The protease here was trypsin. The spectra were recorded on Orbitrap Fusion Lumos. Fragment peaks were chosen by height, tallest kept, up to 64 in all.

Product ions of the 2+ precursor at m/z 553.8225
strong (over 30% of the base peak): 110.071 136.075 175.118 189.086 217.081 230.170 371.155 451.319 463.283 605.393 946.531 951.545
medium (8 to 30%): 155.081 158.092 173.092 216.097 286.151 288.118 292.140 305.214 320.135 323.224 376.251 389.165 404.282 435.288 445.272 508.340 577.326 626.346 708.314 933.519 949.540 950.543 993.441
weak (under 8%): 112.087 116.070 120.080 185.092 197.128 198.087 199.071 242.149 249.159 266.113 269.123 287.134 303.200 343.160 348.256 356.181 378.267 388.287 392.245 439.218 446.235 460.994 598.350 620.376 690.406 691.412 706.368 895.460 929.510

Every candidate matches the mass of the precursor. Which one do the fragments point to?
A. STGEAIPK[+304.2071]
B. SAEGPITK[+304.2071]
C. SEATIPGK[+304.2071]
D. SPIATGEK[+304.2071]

SEATIPGK[+304.2071], listed as C. Ion types: b and y; matched: 2 for A, 2 for B, 6 for C and 2 for D.

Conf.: firm
Peak labels:
a2: 189.086
b2-18: 199.071
b2: 217.081
b3: 288.118
tag ion: 305.214
b4-18: 371.155
b4: 389.165
y1: 451.319
y2: 508.340
y3: 605.393